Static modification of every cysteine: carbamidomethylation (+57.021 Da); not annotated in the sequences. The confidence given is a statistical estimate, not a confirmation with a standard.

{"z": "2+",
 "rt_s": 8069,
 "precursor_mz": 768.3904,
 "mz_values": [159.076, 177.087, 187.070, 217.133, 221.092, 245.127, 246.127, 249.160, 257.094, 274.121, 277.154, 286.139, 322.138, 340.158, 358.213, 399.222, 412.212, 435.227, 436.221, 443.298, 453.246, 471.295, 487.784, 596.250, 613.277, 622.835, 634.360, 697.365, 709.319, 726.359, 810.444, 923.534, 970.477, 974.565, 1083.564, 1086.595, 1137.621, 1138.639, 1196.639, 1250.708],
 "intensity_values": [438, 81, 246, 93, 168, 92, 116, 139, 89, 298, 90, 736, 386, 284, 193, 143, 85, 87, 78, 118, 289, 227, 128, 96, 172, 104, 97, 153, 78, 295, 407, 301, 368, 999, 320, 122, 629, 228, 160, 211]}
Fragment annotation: 177.087 [y2], 810.444 [y7], 923.534 [y8], 274.121 [b2], 613.277 [b6], 726.359 [b7], 970.477 [b9], 1083.564 [b10], 1196.639 [b11], 159.076 [y2-H2O], 322.138 [y3-H2O], 435.227 [y4-H2O], 596.250 [b6-NH3], 246.127 [a2], 358.213 [internal-LPF], 453.246 [internal-PGGQL], 471.295 [internal-LPFL], 634.360 [internal-PFLLY]
Suggested sequence: LCPGGQLPFLLYGT
Reliability: 0.90
Modifications: only the fixed ones
Intensity explained: 46%
Cleavages seen: 7 of 13
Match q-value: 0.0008

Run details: Organism(s): Cricetulus griseus. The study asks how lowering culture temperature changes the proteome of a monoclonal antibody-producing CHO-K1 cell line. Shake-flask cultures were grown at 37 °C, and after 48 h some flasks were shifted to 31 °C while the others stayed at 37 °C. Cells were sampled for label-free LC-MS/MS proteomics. Conditions of this sample: strain: CHO-K1 (monoclonal antibody producing); material: cells; medium: SFM-II; treatment: temperature shift to 31 °C. Protease used: trypsin. Spectra were acquired by HCD fragmentation; the instrument was Orbitrap Eclipse.